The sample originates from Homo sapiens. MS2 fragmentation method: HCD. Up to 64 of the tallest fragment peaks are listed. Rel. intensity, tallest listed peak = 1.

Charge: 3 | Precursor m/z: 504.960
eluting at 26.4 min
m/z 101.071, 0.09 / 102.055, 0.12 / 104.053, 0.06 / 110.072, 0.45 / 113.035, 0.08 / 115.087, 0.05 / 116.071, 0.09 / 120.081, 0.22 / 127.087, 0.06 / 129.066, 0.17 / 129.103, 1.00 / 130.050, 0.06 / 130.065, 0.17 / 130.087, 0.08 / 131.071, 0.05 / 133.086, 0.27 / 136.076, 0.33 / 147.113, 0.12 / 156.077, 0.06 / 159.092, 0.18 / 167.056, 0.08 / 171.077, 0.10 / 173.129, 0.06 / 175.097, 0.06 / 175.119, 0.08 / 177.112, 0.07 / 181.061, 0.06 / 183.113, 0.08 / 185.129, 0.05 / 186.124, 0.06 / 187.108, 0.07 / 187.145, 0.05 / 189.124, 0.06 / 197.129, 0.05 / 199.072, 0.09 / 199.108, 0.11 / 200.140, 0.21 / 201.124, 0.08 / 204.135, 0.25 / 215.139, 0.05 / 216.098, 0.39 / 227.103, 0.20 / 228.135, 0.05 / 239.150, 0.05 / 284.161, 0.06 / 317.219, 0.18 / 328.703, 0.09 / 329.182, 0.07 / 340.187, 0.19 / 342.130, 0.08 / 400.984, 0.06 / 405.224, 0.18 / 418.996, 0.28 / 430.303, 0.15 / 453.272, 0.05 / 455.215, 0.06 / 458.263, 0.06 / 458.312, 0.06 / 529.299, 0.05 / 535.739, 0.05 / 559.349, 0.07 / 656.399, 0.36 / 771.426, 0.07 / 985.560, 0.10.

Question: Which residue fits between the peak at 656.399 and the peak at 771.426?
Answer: Subtraction gives 115.027, which matches the residue mass of aspartate (D) (115.027).

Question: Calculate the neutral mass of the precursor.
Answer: 1511.858 Da, calculated as (m/z − 1.00728) × 3.

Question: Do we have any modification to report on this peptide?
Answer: None to report.

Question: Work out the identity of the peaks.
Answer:
147.113	y1 +K
204.135	y2 +G
317.219	y3 +L
430.303	y4 +L
559.349	y5 +E
656.399	y6 +P
328.703	y6++
771.426	y7 +D
985.560	y9 +TI
216.098	b2 +TN
329.182	b3 +I
129.103	y1-H2O
130.087	y1-NH3
186.124	y2-H2O
187.108	y2-NH3
199.072	b2-NH3
340.187	int. PEL
342.130	int. DPE
453.272	int. PELL
455.215	int. IDPE
458.263	int. KTID
102.055	imm(E)

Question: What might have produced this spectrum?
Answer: TNIAKTIDPELLGK, confident, 99%

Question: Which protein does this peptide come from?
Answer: N-acetylglucosamine-6-sulfatase (GNS, P15586), residues 489 to 502.